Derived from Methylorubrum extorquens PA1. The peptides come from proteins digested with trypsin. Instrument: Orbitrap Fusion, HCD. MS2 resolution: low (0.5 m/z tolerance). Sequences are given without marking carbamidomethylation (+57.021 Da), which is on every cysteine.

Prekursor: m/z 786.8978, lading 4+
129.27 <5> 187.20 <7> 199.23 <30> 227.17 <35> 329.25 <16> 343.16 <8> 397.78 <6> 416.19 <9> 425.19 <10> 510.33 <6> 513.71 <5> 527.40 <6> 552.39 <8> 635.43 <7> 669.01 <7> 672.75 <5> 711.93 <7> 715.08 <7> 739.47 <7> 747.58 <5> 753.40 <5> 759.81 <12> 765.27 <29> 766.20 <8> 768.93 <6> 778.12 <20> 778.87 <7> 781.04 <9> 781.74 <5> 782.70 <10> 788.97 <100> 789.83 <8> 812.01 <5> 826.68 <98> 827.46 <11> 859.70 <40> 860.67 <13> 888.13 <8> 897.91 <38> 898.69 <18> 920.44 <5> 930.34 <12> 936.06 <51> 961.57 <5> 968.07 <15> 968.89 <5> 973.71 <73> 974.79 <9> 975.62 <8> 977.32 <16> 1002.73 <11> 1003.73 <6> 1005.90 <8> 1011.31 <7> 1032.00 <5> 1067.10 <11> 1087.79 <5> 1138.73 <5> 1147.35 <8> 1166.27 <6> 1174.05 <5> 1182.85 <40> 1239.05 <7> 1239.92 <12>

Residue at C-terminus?
It is lysine (K).

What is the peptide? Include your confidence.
{"LLLNDVLACEGGDATRETCLERIEPATK": "99%"}

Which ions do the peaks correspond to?
y21^3+ at 788.97, y22^3+ at 826.68, y26^3+ or y17^2+ at 973.71, y25^3+ at 936.06, y23^3+ at 859.70, y21^2+ at 1182.85, y24^3+ at 897.91, b2 at 227.17, a2 at 199.23, y20^3+ at 765.27, y18^2+ at 1002.73, y19^2+ at 1067.10, p-H2O^4+ at 782.70, y4 at 416.19, y20^2+ at 1147.35, b5-NH3 at 552.39, y15^2+ at 888.13, y22^2+ at 1239.05, y27^3+ at 1011.31, b21^2+ at 1166.27, y5-H2O at 527.40

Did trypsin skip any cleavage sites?
Uncut after R16 and R22; total 2.

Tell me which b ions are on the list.
b2 and b21.